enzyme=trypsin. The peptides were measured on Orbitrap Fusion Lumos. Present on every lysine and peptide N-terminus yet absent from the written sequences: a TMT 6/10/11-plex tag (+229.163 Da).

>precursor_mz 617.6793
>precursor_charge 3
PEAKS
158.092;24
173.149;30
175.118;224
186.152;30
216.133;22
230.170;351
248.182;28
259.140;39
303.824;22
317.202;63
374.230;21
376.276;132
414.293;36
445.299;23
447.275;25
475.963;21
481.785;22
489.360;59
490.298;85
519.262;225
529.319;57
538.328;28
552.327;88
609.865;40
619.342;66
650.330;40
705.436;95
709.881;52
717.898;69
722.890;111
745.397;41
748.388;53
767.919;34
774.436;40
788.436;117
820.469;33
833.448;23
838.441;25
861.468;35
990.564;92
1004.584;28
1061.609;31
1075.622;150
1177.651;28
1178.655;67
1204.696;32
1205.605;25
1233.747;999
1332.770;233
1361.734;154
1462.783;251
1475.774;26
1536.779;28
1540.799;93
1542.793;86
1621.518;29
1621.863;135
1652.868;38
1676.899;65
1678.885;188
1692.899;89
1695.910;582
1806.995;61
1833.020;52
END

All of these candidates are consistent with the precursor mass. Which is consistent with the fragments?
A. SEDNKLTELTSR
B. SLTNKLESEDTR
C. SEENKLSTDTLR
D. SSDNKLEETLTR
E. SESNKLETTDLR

Answer: D, SSDNKLEETLTR.

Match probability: 99%
Annotated peaks: 158.09: y(1)-NH3 | 175.12: y(1) | 230.17: cleaved tag | 259.14: y(2)-NH3 | 317.20: b(1) | 490.30: y(4) | 519.26: b(3) | 552.33: b(6)^2+ | 609.87: y(8)^2+ | 619.34: y(5) | 722.89: b(9)-H2O^2+ | 748.39: y(6) | 767.92: y(11)^2+ | 788.44: b(10)^2+ | 861.47: y(7) | 990.56: b(5) | 1332.77: y(9) | 1361.73: b(8) | 1462.78: b(9) | 1676.90: b(11)